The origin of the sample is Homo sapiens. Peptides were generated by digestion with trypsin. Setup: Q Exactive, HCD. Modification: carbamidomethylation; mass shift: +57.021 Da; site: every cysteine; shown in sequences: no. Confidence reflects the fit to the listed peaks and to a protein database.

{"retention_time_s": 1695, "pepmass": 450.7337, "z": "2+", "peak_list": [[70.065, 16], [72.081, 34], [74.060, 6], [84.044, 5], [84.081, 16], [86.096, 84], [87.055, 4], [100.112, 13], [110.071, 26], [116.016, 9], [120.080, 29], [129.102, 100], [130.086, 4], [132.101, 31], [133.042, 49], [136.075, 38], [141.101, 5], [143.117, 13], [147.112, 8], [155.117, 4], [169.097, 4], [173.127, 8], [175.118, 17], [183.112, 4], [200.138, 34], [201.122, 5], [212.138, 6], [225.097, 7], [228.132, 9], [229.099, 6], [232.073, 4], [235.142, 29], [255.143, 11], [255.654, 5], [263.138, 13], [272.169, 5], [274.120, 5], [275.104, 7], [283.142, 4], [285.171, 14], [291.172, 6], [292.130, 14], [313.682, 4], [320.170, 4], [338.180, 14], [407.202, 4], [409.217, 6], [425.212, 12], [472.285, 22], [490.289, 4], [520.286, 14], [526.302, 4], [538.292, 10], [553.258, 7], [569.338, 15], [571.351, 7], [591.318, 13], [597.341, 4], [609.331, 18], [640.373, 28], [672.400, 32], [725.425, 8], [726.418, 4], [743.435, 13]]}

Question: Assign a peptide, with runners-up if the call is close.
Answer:
- TVHSLACL [confident]

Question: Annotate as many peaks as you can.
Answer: 72.081 is Imm-V | 74.060 is a1 | 86.096 is Imm-L/I | 110.071 is Imm-H | 132.101 is y1 | 133.042 is Imm-C(cam) | 173.127 is a2 | 183.112 is b2-H2O | 201.122 is b2 | 274.120 is y2-H2O | 292.130 is y2 | 320.170 is b3-H2O | 338.180 is b3 | 407.202 is b4-H2O | 409.217 is int. HSLA | 425.212 is b4 | 520.286 is b5-H2O | 538.292 is b5 | 591.318 is b6-H2O | 609.331 is b6